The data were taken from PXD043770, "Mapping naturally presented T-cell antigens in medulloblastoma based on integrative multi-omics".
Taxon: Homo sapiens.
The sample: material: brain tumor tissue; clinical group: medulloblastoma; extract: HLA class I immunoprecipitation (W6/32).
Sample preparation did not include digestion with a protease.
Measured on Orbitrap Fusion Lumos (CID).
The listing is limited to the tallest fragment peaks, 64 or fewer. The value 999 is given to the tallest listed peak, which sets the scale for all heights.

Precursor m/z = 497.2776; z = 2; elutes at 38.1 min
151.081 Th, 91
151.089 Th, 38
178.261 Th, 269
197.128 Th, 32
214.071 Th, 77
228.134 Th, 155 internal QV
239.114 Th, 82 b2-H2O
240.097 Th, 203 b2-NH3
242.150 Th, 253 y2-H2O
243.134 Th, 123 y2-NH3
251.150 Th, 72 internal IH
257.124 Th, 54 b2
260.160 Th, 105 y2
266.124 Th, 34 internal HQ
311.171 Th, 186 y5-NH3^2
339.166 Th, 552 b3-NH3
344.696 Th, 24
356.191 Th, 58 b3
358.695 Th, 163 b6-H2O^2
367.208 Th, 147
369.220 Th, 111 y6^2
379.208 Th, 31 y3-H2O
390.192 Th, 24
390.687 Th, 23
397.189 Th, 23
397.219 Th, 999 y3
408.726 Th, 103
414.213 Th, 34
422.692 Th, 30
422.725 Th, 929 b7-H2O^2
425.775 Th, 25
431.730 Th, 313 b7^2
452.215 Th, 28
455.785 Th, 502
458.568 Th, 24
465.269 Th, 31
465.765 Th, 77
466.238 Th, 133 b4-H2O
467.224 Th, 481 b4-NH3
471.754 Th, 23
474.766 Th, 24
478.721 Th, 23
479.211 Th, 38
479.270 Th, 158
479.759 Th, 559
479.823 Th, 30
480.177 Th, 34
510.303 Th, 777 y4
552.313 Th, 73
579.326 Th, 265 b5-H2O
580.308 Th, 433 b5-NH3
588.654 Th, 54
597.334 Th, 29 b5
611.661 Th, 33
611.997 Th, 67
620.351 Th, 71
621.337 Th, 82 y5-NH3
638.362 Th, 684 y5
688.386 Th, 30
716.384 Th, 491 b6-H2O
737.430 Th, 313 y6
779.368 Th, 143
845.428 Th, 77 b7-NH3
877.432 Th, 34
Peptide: QQVQIHQI (99%)
Explained intensity: 73% | Backbone bonds with an ion: 6 of 7 | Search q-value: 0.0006